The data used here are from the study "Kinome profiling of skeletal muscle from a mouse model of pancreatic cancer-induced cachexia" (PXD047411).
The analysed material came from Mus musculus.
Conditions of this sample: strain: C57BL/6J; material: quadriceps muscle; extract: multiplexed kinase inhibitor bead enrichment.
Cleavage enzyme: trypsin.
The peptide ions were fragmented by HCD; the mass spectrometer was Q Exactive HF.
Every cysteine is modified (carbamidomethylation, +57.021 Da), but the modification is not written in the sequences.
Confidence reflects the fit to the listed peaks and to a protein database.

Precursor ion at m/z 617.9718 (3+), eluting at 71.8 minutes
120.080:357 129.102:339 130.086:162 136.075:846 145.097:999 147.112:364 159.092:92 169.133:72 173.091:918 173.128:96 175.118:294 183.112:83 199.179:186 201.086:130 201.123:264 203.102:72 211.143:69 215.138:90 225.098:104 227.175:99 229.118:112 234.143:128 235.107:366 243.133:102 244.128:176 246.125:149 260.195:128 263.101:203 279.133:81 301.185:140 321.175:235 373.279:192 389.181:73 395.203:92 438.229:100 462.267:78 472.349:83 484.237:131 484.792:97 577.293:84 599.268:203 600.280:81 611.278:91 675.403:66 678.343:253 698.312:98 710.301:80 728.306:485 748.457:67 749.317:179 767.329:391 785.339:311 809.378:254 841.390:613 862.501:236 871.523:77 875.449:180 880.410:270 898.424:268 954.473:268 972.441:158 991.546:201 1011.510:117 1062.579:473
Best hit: SHGLTDSSLLLEDYSSK [99%]
Formula: C79H126N20O31; Theoretical neutral mass: 1850.8898 Da; Error: +2.0 ppm; Matched intensity: 41%; Bond coverage: 13 of 16; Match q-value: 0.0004; Source protein: Myomesin-1 (Myom1, Q62234); Protein positions: 106-122; Precursor neutral mass: 1850.894 Da; Specificity: one end was not made by the enzyme; Residues whose order the peaks leave open: S1-H2, G3-L4, T5-D6
Peak annotations:
120.080 357 ?
129.102 339 y1-H2O
130.086 162 y1-NH3
136.075 846 imm(Y)
145.097 999 ?
147.112 364 y1
159.092 92 ?
169.133 72 ?
173.091 918 ?
173.128 96 ?
175.118 294 ?
183.112 83 ?
199.179 186 ?
201.086 130 ?
201.123 264 ?
203.102 72 ?
211.143 69 ?
215.138 90 ?
225.098 104 b2
227.175 99 ?
229.118 112 ?
234.143 128 y2
235.107 366 ?
243.133 102 ?
244.128 176 ?
246.125 149 ?
260.195 128 ?
263.101 203 ?
279.133 81 ?
301.185 140 ?
321.175 235 y3
373.279 192 ?
389.181 73 ?
395.203 92 b4
438.229 100 ?
462.267 78 ?
472.349 83 ?
484.237 131 y4
484.792 97 ?
577.293 84 ?
599.268 203 y5
600.280 81 ?
611.278 91 b6
675.403 66 ?
678.343 253 ?
698.312 98 b7
710.301 80 y6-H2O
728.306 485 y6
748.457 67 ?
749.317 179 ?
767.329 391 b8-H2O
785.339 311 b8
809.378 254 ?
841.390 613 y7
862.501 236 ?
871.523 77 ?
875.449 180 ?
880.410 270 b9-H2O
898.424 268 b9
954.473 268 y8
972.441 158 ?
991.546 201 ?
1011.510 117 b10
1062.579 473 ?